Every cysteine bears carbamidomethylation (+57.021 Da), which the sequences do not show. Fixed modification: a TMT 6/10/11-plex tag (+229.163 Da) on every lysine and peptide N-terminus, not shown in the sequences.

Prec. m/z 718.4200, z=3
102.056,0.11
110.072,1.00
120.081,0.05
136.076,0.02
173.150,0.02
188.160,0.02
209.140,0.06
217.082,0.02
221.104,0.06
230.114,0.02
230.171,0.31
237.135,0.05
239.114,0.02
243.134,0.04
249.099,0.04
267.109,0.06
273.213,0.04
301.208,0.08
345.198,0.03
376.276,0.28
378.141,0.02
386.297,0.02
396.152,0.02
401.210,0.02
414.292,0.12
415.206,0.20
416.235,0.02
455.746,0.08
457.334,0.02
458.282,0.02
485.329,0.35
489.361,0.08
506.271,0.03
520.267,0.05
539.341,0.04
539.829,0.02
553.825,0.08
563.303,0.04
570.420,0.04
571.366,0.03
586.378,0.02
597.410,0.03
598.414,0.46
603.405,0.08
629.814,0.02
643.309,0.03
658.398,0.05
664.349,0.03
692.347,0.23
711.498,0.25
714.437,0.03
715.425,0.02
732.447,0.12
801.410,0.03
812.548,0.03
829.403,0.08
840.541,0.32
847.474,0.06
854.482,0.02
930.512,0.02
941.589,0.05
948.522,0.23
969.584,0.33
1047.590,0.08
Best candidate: ALAILEEHVTDENLK 90%
PTMs: only the fixed ones
Calculated monoisotopic mass: 2152.2145 Da
Protein: Oxidoreductase-like domain-containing protein 1 (Oxld1, Q9CR10)
Position in protein: 172-186
Observed mass: 2152.238 Da
Order taken from the database: none
Peak identities:
102.056,0.11 immonium E
110.072,1.00 immonium H
120.081,0.05 n/a
136.076,0.02 n/a
173.150,0.02 n/a
188.160,0.02 n/a
209.140,0.06 int(HV-28)
217.082,0.02 int(TD)
221.104,0.06 n/a
230.114,0.02 n/a
230.171,0.31 whole tag
237.135,0.05 int(HV)
239.114,0.02 int(EH-28)
243.134,0.04 int(LE)
249.099,0.04 int(EH-18)
267.109,0.06 int(EH)
273.213,0.04 a1
301.208,0.08 b1
345.198,0.03 n/a
376.276,0.28 y1
378.141,0.02 int(EEH-18)
386.297,0.02 a2
396.152,0.02 int(EEH)
401.210,0.02 n/a
414.292,0.12 b2
415.206,0.20 n/a
416.235,0.02 n/a
455.746,0.08 n/a
457.334,0.02 a3
458.282,0.02 n/a
485.329,0.35 b3
489.361,0.08 y2
506.271,0.03 n/a
520.267,0.05 n/a
539.341,0.04 n/a
539.829,0.02 n/a
553.825,0.08 b8^2
563.303,0.04 n/a
570.420,0.04 a4
571.366,0.03 n/a
586.378,0.02 y3-17
597.410,0.03 n/a
598.414,0.46 b4
603.405,0.08 y3
629.814,0.02 n/a
643.309,0.03 n/a
658.398,0.05 n/a
664.349,0.03 n/a
692.347,0.23 n/a
711.498,0.25 b5
714.437,0.03 y4-18
715.425,0.02 y4-17
732.447,0.12 y4
801.410,0.03 n/a
812.548,0.03 a6
829.403,0.08 n/a
840.541,0.32 b6
847.474,0.06 y5
854.482,0.02 n/a
930.512,0.02 y6-18
941.589,0.05 a7
948.522,0.23 y6
969.584,0.33 b7
1047.590,0.08 y7

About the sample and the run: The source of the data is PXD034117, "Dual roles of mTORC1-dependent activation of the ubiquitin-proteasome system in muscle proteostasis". Species: Mus musculus. Conditions of this sample: material: skeletal muscle. The sample was digested using trypsin. The instrument in this experiment was Q Exactive HF.